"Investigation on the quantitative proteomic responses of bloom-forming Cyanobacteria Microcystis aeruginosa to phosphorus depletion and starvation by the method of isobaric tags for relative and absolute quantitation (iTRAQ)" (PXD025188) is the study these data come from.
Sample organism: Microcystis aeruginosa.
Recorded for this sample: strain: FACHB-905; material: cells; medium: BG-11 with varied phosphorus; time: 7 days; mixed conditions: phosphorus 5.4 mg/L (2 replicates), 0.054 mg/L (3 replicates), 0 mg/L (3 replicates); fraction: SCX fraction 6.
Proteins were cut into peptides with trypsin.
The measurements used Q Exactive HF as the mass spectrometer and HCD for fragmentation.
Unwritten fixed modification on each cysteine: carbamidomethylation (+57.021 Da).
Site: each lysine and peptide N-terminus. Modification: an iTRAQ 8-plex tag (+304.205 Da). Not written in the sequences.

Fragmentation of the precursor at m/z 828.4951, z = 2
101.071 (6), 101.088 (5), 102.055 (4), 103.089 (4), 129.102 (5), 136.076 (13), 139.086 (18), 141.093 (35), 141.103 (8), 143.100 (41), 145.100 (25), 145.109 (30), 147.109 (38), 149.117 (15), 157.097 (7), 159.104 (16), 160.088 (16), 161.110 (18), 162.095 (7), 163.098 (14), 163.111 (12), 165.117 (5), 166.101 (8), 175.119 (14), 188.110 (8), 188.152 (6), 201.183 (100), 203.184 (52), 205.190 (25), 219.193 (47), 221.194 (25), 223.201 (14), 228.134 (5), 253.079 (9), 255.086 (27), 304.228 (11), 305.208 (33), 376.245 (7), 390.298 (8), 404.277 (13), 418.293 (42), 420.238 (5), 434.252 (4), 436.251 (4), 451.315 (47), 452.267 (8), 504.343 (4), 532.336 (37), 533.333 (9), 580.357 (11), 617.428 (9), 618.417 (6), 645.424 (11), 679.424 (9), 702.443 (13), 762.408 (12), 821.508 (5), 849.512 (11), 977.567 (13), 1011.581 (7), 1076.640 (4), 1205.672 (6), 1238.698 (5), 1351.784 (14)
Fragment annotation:
* 451.315 = y1
* 580.357 = y2
* 679.424 = y3
* 1011.581 = y6
* 1238.698 = y8
* 418.293 = b1
* 532.336 = b2
* 645.424 = b3
* 702.443 = b4
* 849.512 = b5
* 977.567 = b6
* 1076.640 = b7
* 1205.672 = b8
* 390.298 = a1
* 504.343 = a2
* 617.428 = a3
* 101.071 = immonium Q
* 102.055 = immonium E
* 305.208 = cleaved tag
ID: LNLGFQVEK, firm
Modified residues: only the fixed ones
Chemical formula: C62[13C]14H126N18[15N]2O20
Matched intensity: 27%
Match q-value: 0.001
Protein: Translocation and assembly module TamB C-terminal domain-containing protein (MAE_43590, B0JSM3)
Taxon: Microcystis aeruginosa
Observed mass: 1654.976 Da
Residues whose order the peaks leave open: none